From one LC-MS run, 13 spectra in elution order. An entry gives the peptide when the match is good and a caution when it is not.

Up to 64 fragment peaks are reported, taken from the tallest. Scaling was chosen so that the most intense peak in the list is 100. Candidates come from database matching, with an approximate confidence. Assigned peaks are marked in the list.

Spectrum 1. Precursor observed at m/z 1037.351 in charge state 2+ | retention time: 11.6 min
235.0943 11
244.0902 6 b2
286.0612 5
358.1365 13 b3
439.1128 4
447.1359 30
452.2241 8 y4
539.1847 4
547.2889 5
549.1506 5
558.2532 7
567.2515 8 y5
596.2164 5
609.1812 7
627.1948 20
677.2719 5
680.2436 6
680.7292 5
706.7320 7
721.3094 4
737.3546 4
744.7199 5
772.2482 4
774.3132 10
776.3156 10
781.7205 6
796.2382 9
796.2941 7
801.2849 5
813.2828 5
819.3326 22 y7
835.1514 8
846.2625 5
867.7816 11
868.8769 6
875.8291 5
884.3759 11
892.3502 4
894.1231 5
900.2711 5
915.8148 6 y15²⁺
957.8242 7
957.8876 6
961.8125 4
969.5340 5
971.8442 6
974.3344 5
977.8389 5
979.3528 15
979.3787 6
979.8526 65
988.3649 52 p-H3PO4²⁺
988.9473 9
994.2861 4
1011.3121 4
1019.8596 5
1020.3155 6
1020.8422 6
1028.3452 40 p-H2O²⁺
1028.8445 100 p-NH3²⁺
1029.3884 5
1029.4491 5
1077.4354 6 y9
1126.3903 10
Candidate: QDNQNDDS(ph)EEHDDGGYR (confidence 0.90)
Matched intensity: 38%
Cleavages seen: 6 of 16
Protein match: tRNA:m(4)X modification enzyme TRM13 homolog (TRMT13, Q9NUP7)
Order not fixed by the main ion series: Q1-D2, Q4-S8, H11-D12, G14-R17

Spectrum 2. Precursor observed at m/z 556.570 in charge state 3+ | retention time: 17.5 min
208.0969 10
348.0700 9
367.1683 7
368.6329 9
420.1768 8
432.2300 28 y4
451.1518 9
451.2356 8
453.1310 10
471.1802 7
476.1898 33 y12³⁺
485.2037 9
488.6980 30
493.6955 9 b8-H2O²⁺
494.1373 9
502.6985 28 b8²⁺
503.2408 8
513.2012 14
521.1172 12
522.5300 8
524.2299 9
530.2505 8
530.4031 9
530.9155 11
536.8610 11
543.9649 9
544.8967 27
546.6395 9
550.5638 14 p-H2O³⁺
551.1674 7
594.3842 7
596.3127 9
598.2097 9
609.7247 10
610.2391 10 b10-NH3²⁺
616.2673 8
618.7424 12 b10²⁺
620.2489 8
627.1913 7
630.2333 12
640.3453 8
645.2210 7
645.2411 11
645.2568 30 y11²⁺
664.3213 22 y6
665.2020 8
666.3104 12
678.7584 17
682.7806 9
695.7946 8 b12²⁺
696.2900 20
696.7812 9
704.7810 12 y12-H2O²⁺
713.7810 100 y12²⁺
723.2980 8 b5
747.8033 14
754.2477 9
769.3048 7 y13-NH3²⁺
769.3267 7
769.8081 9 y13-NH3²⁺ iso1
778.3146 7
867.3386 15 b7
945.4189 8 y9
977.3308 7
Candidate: LQHY(ph)TSGHMTPGMK (confidence 0.95)
Matched intensity: 42%
Cleavages seen: 7 of 13
Protein match: Ephrin type-B receptor 2 (EPHB2, P29323)
Order not fixed by the main ion series: L1-Q2, Y4-T5, S6-G7, M9-T10, P11-G12, M13-K14

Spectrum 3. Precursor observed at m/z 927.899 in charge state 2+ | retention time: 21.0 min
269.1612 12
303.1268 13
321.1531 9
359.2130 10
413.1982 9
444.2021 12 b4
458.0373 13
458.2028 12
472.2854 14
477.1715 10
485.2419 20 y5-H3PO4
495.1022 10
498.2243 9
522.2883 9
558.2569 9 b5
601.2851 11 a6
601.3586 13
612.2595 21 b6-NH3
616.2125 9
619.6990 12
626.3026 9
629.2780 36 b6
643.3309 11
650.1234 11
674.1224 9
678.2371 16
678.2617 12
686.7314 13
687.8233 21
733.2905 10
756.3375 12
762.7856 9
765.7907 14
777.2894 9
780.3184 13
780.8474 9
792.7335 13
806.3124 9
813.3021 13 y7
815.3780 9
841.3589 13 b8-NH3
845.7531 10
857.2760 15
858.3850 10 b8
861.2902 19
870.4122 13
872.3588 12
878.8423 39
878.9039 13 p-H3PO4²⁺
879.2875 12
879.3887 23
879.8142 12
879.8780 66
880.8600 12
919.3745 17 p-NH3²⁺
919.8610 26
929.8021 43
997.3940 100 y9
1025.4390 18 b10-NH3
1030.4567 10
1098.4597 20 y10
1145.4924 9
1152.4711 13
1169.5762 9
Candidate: NLESNAQTPSETGS(ph)PSR (confidence 0.55); alternatively NLESNAQTPSETGSPS(ph)R (confidence 0.30)
The site of the modification is ambiguous.
Protein match: EvC complex member EVC (EVC, P57679)

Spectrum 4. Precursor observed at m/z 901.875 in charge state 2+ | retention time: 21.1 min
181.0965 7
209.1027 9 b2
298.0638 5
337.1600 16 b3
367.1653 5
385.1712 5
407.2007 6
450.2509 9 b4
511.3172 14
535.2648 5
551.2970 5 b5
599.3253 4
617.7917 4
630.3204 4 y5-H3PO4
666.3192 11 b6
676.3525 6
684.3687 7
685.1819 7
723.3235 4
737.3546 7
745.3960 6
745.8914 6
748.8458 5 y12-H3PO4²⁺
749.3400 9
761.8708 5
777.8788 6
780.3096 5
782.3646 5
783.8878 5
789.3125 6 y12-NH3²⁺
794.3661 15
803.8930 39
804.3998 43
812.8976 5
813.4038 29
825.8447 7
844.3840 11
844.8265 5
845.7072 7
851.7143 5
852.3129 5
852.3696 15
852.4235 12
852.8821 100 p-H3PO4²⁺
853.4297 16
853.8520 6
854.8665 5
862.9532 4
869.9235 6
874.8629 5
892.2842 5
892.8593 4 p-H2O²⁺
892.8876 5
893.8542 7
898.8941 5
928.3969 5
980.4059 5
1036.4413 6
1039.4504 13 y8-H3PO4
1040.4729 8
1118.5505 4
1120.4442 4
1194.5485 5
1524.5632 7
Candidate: AHQITDES(ph)LES(ph)TRR (confidence 0.40); alternatively AHQITDES(ph)LEST(ph)RR (confidence 0.30); alternatively AHQITDESLES(ph)T(ph)RR (confidence 0.20)
The site of the modification is ambiguous.
Protein match: Synaptosomal-associated protein 23 (SNAP23, O00161)

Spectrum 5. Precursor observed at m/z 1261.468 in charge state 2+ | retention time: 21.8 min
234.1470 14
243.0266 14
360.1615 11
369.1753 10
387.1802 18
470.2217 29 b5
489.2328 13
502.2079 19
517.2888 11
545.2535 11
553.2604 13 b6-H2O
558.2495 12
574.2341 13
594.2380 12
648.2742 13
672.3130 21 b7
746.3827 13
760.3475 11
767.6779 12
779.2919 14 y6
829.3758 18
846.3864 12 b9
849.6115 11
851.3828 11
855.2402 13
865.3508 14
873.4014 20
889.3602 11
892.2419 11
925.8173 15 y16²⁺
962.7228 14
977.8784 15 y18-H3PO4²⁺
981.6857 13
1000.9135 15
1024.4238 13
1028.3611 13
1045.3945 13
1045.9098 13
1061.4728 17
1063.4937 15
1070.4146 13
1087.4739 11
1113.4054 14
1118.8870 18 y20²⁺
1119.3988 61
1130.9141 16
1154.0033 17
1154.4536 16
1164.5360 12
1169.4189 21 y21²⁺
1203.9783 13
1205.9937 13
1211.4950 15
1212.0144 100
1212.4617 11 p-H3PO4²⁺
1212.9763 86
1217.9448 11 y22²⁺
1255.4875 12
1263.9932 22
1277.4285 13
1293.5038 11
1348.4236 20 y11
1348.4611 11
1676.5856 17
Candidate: SPTPSTTSSPC(cam)ASEADS(ph)GEEEC(cam)R (confidence 0.80); alternatively SPTPSTTSSPC(cam)AS(ph)EADSGEEEC(cam)R (confidence 0.10)
The site of the modification is ambiguous.
Protein match: Protein phosphatase Slingshot homolog 2 (SSH2, Q76I76)

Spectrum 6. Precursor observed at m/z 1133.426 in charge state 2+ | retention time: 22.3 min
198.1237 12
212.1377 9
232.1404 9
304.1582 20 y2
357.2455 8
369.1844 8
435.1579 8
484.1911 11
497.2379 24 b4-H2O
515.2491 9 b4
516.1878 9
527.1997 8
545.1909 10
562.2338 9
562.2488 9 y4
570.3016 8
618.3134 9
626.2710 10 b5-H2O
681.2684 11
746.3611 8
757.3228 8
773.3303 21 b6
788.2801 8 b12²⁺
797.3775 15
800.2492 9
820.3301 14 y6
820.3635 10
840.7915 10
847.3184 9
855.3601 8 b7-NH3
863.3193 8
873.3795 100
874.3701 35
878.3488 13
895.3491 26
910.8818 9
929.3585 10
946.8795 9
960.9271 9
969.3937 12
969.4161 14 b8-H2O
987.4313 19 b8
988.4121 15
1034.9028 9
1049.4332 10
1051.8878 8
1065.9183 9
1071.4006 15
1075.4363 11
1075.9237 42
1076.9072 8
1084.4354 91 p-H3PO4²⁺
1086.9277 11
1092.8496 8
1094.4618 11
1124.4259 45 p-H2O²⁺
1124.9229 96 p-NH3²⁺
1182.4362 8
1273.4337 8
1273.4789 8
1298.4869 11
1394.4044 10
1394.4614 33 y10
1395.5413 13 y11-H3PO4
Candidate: EKQEEEVDYES(ph)EEEEER (confidence 0.90); alternatively EKQEEEVDY(ph)ESEEEEER (confidence 0.10)
The site of the modification is ambiguous.
Matched intensity: 41%
Cleavages seen: 8 of 16
Protein match: DNA-directed RNA polymerase I subunit RPA1 (POLR1A, O95602)
Order not fixed by the main ion series: E1-E4, Y9-S11, E16-R17

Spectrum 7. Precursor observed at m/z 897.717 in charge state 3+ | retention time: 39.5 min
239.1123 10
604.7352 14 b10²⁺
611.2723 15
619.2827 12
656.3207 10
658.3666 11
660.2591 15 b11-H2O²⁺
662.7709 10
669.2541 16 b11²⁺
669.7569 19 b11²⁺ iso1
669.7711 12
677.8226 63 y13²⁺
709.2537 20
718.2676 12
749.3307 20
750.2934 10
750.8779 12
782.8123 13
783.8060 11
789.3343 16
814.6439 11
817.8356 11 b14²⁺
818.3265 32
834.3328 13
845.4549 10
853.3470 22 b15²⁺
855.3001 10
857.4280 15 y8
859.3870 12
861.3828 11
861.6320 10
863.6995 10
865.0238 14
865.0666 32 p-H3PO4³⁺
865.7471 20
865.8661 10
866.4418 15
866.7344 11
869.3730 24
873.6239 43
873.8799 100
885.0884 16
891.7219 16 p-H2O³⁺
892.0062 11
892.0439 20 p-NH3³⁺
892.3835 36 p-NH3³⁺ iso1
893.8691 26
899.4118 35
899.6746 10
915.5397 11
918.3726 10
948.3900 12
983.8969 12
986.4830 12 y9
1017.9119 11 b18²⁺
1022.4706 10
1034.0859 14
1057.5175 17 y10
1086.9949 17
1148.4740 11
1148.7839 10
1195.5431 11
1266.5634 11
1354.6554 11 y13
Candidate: T(ph)HTDSSEKELEPEAAEEALENGPK (confidence 0.55); alternatively THTDS(ph)SEKELEPEAAEEALENGPK (confidence 0.15); alternatively THT(ph)DSSEKELEPEAAEEALENGPK (confidence 0.10); alternatively THTDSS(ph)EKELEPEAAEEALENGPK (confidence 0.10)
The site of the modification is ambiguous.
Protein match: Golgi resident protein GCP60 (ACBD3, Q9H3P7)

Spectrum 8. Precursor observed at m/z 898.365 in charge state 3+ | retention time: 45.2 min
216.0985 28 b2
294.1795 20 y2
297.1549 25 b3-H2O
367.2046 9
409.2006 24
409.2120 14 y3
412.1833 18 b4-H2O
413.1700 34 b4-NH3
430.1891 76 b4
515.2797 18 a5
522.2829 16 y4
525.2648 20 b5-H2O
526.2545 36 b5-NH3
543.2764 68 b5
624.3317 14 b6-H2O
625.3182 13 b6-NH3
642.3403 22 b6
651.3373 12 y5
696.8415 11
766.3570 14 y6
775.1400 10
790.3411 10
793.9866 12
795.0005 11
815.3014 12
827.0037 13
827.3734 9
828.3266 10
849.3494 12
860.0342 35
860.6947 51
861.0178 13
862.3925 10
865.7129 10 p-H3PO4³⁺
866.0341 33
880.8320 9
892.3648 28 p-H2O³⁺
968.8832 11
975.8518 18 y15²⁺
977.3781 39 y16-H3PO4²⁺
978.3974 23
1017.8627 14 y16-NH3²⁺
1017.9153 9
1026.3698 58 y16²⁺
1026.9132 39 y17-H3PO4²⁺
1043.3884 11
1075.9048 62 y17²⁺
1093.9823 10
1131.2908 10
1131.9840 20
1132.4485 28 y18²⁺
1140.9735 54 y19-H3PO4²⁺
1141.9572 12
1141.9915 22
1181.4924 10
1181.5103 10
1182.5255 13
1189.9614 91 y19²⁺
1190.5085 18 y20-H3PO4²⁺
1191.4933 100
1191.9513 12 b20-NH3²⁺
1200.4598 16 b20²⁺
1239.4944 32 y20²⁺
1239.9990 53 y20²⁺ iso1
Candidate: NTVDLVTTC(cam)HIHS(ph)S(ph)SDDEIDFK (confidence 0.40); alternatively NTVDLVTTC(cam)HIHS(ph)SS(ph)DDEIDFK (confidence 0.25); alternatively NTVDLVTTC(cam)HIHSS(ph)S(ph)DDEIDFK (confidence 0.20); alternatively NTVDLVTT(ph)C(cam)HIHS(ph)SSDDEIDFK (confidence 0.05)
The site of the modification is ambiguous.
Protein match: Serine/threonine-protein phosphatase 6 regulatory subunit 3 (PPP6R3, Q5H9R7)

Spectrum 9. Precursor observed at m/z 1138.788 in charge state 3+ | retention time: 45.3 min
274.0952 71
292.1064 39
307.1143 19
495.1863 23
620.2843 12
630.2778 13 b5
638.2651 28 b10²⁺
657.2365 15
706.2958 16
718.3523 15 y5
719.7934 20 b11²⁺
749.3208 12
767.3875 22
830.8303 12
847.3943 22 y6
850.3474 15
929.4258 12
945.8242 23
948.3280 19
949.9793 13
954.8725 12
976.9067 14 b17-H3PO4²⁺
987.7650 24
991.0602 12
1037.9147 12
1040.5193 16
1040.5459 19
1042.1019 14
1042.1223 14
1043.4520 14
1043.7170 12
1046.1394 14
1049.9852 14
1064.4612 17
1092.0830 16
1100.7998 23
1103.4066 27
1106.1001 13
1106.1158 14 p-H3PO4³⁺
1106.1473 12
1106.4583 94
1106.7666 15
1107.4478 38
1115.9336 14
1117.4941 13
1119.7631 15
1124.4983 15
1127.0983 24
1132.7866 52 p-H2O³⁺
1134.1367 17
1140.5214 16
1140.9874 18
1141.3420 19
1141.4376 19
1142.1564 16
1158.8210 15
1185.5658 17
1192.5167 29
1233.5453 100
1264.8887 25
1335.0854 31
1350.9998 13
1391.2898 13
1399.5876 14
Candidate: RTEQDHYETDYTTGGES(ph)C(cam)DELEEDWIR (confidence 0.35); alternatively RTEQDHYETDYT(ph)TGGESC(cam)DELEEDWIR (confidence 0.10); alternatively RTEQDHYETDYTT(ph)GGESC(cam)DELEEDWIR (confidence 0.05); alternatively RTEQDHYETDY(ph)TTGGESC(cam)DELEEDWIR (confidence 0.05)
The site of the modification is ambiguous.

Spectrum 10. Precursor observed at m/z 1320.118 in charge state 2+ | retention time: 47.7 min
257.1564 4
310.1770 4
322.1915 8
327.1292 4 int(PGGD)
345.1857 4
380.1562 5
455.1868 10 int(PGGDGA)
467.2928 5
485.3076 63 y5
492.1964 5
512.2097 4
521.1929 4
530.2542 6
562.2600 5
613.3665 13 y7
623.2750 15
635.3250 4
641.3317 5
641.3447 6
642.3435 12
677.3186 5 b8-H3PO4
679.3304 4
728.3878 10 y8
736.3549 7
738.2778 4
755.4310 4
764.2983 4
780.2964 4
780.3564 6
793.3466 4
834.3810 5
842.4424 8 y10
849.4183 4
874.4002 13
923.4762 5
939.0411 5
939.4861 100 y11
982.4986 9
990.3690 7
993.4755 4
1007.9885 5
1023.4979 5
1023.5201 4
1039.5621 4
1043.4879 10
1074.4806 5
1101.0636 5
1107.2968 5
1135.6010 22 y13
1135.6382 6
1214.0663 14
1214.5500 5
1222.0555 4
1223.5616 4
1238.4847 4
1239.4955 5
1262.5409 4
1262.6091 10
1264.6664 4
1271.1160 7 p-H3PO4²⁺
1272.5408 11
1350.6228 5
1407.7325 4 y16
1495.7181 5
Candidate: GDLGPAS(ph)PSQELGSQPVPGGDGAPALGK (confidence 0.65); alternatively GDLGPASPS(ph)QELGSQPVPGGDGAPALGK (confidence 0.15); alternatively GDLGPASPSQELGS(ph)QPVPGGDGAPALGK (confidence 0.10)
The site of the modification is ambiguous.
Protein match: Taperin (TPRN, Q4KMQ1)

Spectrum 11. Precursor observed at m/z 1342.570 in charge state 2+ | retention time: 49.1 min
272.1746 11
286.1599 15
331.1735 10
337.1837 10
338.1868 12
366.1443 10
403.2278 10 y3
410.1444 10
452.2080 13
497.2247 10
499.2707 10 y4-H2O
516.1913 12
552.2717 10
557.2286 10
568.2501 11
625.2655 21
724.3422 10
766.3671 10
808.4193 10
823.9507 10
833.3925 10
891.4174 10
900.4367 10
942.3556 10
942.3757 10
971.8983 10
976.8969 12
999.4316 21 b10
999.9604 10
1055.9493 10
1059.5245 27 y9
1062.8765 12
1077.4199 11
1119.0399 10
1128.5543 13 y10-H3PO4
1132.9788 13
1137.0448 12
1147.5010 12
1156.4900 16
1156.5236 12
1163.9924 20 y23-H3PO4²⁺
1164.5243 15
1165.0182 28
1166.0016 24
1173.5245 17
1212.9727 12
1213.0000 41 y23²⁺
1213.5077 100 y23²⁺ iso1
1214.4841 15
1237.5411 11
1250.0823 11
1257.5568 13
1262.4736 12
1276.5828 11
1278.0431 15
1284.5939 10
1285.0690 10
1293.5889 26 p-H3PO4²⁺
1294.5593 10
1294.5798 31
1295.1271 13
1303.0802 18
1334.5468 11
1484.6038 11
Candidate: MKPPAAC(cam)AGDMADAAS(ph)PC(cam)SVVNDLR (confidence 0.60)

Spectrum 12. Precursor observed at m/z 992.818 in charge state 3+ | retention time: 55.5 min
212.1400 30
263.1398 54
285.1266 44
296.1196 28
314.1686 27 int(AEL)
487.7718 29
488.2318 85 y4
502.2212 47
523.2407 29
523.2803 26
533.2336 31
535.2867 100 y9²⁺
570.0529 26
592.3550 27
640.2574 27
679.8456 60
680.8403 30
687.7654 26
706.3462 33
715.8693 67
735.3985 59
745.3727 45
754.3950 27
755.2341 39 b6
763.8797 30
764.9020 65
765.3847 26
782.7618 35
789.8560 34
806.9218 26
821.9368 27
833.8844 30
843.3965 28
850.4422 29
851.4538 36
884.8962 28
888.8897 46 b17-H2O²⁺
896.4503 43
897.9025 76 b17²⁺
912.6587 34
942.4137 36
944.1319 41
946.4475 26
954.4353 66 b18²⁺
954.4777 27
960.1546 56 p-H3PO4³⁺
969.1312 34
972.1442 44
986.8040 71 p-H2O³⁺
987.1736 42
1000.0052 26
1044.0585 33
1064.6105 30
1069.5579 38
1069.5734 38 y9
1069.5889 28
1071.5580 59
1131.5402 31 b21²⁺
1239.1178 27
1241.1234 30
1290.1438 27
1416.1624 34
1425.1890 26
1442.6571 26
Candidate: FHDTSS(ph)PLLISGTSAAELPWAVKPEDK (confidence 0.35); alternatively FHDTS(ph)SPLLISGTSAAELPWAVKPEDK (confidence 0.10); alternatively FHDT(ph)SSPLLISGTSAAELPWAVKPEDK (confidence 0.05)
The site of the modification is ambiguous.

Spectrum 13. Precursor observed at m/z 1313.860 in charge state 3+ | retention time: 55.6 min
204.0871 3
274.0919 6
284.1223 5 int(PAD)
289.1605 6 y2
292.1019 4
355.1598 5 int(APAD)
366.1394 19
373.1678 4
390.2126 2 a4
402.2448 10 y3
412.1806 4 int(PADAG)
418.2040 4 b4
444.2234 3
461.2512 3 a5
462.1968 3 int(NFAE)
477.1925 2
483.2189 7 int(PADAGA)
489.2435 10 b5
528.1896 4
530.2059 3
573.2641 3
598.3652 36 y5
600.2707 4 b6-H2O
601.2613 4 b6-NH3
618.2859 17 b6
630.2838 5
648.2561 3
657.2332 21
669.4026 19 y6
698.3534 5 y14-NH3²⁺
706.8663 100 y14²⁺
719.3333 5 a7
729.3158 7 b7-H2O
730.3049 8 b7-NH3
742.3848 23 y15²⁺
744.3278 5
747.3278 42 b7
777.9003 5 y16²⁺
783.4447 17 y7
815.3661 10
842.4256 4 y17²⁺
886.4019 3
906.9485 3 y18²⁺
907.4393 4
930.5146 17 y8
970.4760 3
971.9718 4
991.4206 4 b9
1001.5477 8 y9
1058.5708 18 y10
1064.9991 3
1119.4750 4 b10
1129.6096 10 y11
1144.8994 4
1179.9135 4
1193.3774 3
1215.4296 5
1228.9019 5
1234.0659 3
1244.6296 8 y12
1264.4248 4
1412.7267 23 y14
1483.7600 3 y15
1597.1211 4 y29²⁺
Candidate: GVNFAEEPM(ox)QS(ph)DS(ph)EDGEEEEAAPADAGAFNAPVINR (confidence 0.99)
Matched intensity: 77%
Cleavages seen: 21 of 35
Protein match: cAMP-dependent protein kinase type II-beta regulatory subunit (PRKAR2B, P31323)
Order not fixed by the main ion series: G1-F4, P8-M9, S11-E18, P23-A24, P32-V33, N35-R36

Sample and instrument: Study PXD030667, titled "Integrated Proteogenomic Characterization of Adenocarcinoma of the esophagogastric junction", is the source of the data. In terms of species, the sample is from Homo sapiens. Enzyme used for proteolysis: trypsin. Mass spectrometer: autoflex.